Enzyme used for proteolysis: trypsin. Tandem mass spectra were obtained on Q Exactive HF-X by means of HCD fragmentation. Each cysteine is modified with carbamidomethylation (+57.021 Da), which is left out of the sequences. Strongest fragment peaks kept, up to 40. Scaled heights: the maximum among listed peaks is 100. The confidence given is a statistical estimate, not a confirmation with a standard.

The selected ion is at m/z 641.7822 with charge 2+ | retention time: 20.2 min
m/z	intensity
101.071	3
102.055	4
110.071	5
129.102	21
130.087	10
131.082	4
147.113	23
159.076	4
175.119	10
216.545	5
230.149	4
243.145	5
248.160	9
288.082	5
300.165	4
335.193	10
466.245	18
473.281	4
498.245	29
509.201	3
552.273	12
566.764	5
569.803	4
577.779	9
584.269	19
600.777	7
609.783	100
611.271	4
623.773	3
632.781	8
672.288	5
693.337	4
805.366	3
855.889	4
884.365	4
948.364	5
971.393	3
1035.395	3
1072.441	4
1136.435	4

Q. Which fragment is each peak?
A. 147.113 (y1 +K), 248.160 (y2 +T), 335.193 (y3 +S), 611.271 (y5 +M[Oxidation]E), 498.245 (y8²⁺ +LRD), 584.269 (y10²⁺ +GD), 288.082 (b3 +DGD), 672.288 (b6 +LRD), 948.364 (b8 +M[Oxidation]E), 1035.395 (b9 +S), 129.102 (y1-H2O), 130.087 (y1-NH3), 230.149 (y2-H2O), 466.245 (y8-CH4SO²⁺), 552.273 (y10-CH4SO²⁺), 509.201 (b9-H2O²⁺), 609.783 (precursor-CH4SO²⁺), 632.781 (precursor-H2O²⁺), 102.055 (immonium E)

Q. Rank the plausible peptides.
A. DGDLRDM[Oxidation]ESTK, high, 99%

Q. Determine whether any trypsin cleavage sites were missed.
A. 1 altogether: after R5.

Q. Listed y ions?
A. y1, y2, y3, y5, y8 and y10.

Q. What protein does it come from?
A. GDP-L-fucose synthase (Esi_0003_0195, D7FW27), residues 36 to 46.

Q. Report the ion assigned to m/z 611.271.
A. m/z 611.271 is identified as y5, representing the last 5 residues (MESTK), charge 1+.